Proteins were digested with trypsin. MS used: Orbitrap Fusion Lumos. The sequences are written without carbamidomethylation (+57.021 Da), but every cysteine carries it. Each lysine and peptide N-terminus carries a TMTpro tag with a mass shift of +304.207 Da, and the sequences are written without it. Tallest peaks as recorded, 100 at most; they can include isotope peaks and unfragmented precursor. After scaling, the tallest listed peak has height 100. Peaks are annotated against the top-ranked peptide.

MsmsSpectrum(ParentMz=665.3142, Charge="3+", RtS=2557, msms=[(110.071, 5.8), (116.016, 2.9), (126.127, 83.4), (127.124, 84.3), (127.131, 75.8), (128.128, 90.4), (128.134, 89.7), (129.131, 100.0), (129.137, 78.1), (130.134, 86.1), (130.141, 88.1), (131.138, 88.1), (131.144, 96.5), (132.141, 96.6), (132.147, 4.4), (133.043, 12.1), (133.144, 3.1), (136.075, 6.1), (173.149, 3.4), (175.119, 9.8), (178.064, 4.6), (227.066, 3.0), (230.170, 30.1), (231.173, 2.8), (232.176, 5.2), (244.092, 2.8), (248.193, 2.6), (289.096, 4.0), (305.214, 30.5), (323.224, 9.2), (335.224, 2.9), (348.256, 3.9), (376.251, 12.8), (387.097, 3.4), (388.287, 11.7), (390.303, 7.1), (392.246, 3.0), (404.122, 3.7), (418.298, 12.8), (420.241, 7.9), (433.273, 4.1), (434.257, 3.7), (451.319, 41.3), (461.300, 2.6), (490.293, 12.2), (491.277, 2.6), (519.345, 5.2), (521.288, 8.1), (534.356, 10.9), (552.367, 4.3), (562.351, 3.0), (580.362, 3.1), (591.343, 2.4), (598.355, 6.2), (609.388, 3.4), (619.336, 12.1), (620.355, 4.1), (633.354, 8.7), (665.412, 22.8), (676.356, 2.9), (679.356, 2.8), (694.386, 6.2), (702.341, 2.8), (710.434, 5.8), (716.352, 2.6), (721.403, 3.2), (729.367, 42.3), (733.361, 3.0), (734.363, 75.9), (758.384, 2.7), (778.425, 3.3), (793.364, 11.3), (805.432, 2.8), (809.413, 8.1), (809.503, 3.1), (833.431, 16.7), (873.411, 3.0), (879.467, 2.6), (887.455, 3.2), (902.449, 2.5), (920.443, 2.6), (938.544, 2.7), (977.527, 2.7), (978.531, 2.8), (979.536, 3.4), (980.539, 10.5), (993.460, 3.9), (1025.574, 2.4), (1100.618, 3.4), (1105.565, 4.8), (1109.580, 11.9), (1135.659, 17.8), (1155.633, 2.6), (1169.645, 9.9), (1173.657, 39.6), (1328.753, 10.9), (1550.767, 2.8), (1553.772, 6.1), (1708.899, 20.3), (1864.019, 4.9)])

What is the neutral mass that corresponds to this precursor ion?
Subtract 1.00728 from the m/z and multiply the result by 3: 1992.921 Da.

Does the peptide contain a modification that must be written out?
Yes, the peptide is modified: oxidation on M10.

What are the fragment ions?
126.13 = reporter ion | 127.12 = reporter ion | 127.13 = reporter ion | 128.13 = reporter ion | 128.13 = reporter ion | 129.13 = reporter ion | 129.14 = reporter ion | 130.13 = reporter ion | 130.14 = reporter ion | 131.14 = reporter ion | 131.14 = reporter ion | 132.14 = reporter ion | 132.15 = reporter ion | 133.04 = C(cam) immonium | 133.14 = reporter ion | 305.21 = cleaved tag | 348.26 = a1 | 376.25 = b1 | 404.12 = int CQD | 451.32 = y1 | 490.29 = b2 | 534.36 = y2-CH4SO | 591.34 = a3 | 598.36 = y2 | 619.34 = b3 | 694.39 = y3-CH4SO | 716.35 = b4-H2O | 734.36 = b4 | 758.38 = y3 | 805.43 = a5 | 809.41 = y4-CH4SO | 833.43 = b5 | 873.41 = y4 | 993.46 = b6

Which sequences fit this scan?
ANEDVCQDCM(+15.99)K
Certainty: 99%

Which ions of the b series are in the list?
b1, b2, b3, b4, b5 and b6.

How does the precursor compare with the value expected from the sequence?
The mass error is +0.4 ppm, as the calculated m/z is 665.3140.

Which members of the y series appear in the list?
y1, y2, y3 and y4.

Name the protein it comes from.
Prosaposin (Psap, Q61207), residues 192 to 202.